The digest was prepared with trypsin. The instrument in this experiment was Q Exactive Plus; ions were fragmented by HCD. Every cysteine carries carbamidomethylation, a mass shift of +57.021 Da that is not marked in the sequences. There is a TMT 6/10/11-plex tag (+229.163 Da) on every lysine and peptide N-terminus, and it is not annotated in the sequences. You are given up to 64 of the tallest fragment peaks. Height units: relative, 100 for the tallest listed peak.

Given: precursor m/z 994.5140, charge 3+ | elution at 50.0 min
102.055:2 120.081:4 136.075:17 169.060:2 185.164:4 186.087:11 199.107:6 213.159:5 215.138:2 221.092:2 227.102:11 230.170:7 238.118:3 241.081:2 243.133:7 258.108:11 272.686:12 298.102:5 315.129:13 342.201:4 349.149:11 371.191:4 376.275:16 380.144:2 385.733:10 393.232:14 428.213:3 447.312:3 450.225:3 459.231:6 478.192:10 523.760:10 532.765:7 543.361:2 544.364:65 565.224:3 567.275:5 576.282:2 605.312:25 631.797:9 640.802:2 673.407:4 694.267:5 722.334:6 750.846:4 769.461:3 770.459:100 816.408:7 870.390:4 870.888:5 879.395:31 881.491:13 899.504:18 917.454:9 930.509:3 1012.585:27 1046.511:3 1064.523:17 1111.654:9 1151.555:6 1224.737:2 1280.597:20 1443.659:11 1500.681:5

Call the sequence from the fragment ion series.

Converting the precursor at m/z 994.5140 (3+) to neutral mass gives 2980.520 Da.

y ladder from the C-terminus, baseline water + proton = 19.018:
y1 376.275: +357.257 = K(+229.16)
y2 447.312: +71.037 = A
y3 544.364: +97.052 = P
y4 673.407: +129.043 = E
y5 770.459: +97.052 = P
y6 899.504: +129.045 = E
y7 1012.585: +113.081 = L/I
y8 1111.654: +99.069 = V
y9 1224.737: +113.083 = L/I
Intact peptide (MH+) less the final y ion: 1756.79 = a stretch that the mass alone does not identify

b fragments, read from the N-terminus, starting with one proton (1.007):
b1 393.232: +392.225 = Y with the terminal +229.16
b3 605.312: +212.080 = a mass that would fit D + P
b5 816.408: +211.096 = a mass that would fit N + P
b6 917.454: +101.046 = T
b7 1064.523: +147.069 = F
b8 1151.555: +87.032 = S
b9 1280.597: +129.042 = E
b10 1443.659: +163.062 = Y
b11 1500.681: +57.022 = G

The complement of y 1224.737 lies 257.12 from b 1500.681: a mass that would fit A + W, or E + Q

The steps fix Y<gap 212.080><gap 211.096>TFSEYG<gap 257.12>LVLEPEPAK, where a mass stands for residues that they leave open. Mass does not tell L from I, so L stands for either.

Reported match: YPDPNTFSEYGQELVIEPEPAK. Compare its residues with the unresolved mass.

- PD: calculated 212.080, observed 212.080
- PN: calculated 211.096, observed 211.096
- QE: calculated 257.101, observed 257.12
The peptide's calculated mass is 2980.511 Da.

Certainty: confident, 99%
Fragment annotation:
- y1, 376.275
- y2, 447.312
- y3, 544.364
- y3++, 272.686
- y4, 673.407
- y5, 770.459
- y5++, 385.733
- y6, 899.504
- y7, 1012.585
- y8, 1111.654
- y9, 1224.737
- b1, 393.232
- b3, 605.312
- b5, 816.408
- b6, 917.454
- b7, 1064.523
- b8, 1151.555
- b9, 1280.597
- b10, 1443.659
- b11, 1500.681
- y6-H2O, 881.491
- b7-H2O, 1046.511
- internal LV-CO, 185.164
- internal GQ, 186.087
- internal EP-CO, 199.107
- internal LV, 213.159
- internal EL-CO, 215.138
- internal YG, 221.092
- internal EP, 227.102
- internal EL, 243.133
- internal QE, 258.108
- internal GQE, 315.129
- internal ELV, 342.201
- internal YGQ, 349.149
- internal QEL, 371.191
- internal SEY, 380.144
- internal GQEL, 428.213
- internal EYGQ, 478.192
- immonium E, 102.055
- immonium F, 120.081
- immonium Y, 136.075
- intact tag, 230.170